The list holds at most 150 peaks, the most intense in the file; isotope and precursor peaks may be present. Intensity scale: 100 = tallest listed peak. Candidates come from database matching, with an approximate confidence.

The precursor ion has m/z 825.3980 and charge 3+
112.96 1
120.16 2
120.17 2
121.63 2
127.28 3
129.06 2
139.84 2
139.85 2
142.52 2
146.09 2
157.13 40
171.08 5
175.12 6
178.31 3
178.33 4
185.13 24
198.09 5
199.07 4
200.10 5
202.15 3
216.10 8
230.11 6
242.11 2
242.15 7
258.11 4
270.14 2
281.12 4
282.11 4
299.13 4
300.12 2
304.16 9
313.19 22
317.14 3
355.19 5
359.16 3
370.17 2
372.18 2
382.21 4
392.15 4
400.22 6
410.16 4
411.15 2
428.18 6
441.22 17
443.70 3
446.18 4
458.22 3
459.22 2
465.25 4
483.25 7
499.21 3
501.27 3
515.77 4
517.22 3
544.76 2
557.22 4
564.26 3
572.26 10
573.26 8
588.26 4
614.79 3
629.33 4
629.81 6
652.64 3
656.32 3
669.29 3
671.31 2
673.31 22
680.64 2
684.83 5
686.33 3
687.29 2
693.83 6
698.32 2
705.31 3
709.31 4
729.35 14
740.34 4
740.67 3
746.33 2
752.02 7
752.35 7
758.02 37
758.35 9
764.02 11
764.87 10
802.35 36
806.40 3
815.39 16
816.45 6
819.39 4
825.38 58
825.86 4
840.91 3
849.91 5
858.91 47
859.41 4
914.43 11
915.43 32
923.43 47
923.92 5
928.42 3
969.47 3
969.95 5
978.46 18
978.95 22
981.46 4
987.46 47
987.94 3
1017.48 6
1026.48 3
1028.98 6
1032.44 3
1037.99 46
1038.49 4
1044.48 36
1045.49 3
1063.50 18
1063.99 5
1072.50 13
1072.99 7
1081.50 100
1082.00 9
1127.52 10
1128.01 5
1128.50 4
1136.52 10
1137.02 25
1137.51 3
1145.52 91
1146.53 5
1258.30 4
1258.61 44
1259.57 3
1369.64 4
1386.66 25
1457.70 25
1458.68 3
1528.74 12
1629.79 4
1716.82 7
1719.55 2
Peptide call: ALQSTQESTAAQLTELETMHER
Confidence: very high, 99%
Could also be: -
Modified residues: none | Chemical formula: C101H168N30O40S | Calculated monoisotopic mass: 2473.1755 Da | Error: -1.3 ppm | Explained intensity: 75% | Bond coverage: 20 of 21 | Measured neutral mass: 2473.172 Da | Order not shown by the fragments: A1-L2
Identified fragments: y(1) (175.12), y(2) (304.16), y(3) (441.22), y(4) (572.26), y(5) (673.31), y(6) (802.35), y(7) (915.43), y(7)++ (458.22), y(8) (1044.48), y(9) (1145.52), y(10) (1258.61), y(10)++ (629.81), y(11) (1386.66), y(11)++ (693.83), y(12) (1457.70), y(12)++ (729.35), y(13) (1528.74), y(13)++ (764.87), y(14) (1629.79), y(14)++ (815.39), y(15) (1716.82), y(15)++ (858.91), y(16)++ (923.43), y(17)++ (987.46), y(18)++ (1037.99), y(19)++ (1081.50), y(20)+++ (764.02), b(2) (185.13), b(3) (313.19), b(4) (400.22), b(5) (501.27), b(6) (629.33), b(10) (1017.48), y(9)-H2O (1127.52), y(9)-H2O++ (564.26), y(11)-NH3 (1369.64), y(11)-H2O++ (684.83), y(14)-H2O++ (806.40), y(15)-H2O++ (849.91), y(16)-H2O++ (914.43), y(17)-H2O++ (978.46), y(18)-H2O++ (1028.98), y(19)-H2O++ (1072.50), y(20)-H2O++ (1136.52), y(20)-NH3++ (1137.02), b(4)-H2O (382.21), b(5)-H2O (483.25), a(2) (157.13), parent-H2O+++ (819.39), int. QS-H2O (198.09), int. AQ (200.10), int. QS (216.10), int. TQ (230.11), int. LQ (242.15), int. QE (258.11), int. QST-H2O (299.13), int. QST (317.14), int. TQE (359.16), int. STQE (446.18), y(15)++ iso1 (859.41), y(17)-H2O++ iso1 (978.95), y(18)++ iso1 (1038.49), y(8) iso1 (1045.49), y(19)-H2O++ iso1 (1072.99), y(19)++ iso1 (1082.00), y(9) iso1 (1146.53)

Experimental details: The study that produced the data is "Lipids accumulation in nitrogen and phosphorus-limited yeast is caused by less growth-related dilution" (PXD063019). The study covers Yarrowia lipolytica and Rhodotorula toruloides. Conditions of this sample: strain: IFO0880; material: cells; method: label-free data-dependent acquisition, Orbitrap Fusion Lumos. Digestion was done with trypsin. Ions fragmented via HCD.